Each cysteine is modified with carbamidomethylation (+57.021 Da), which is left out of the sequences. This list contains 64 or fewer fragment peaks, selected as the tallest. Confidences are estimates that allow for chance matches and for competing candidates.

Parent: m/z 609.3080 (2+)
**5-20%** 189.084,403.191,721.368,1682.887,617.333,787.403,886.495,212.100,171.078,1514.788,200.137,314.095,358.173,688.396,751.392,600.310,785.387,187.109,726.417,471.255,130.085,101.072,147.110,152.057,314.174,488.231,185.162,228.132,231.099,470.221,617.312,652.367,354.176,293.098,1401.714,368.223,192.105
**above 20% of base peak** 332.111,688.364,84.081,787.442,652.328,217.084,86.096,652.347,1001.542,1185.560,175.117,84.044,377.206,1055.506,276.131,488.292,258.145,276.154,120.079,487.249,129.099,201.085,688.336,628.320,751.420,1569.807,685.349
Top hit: TDDVVAEIAER [0.99]
Chemical formula: C50H84N14O21
Share of listed intensity explained: 38%
Backbone bonds with an ion: 7 of 10
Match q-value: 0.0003
From protein: (R,R)-butanediol dehydrogenase (bdhA, O34788)
Precursor neutral mass: 1216.601 Da
Order taken from the database: T1-D2, I8-E10
Annotation:
- y1, 175.117
- y4, 488.292
- y5, 617.333
- y6, 688.364
- y7, 787.442
- y8, 886.495
- y9, 1001.542
- b2, 217.084
- b3, 332.111
- y3-17, 358.173
- y4-17, 471.255
- b3-18, 314.095
- a2, 189.084
- parent-18^2, 600.310
- int DVV, 314.174
- immonium E-18, 84.044
- immonium L/I, 86.096

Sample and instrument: Sample: Bacillus subtilis. The digest was prepared with trypsin. Spectra from TripleTOF 5600.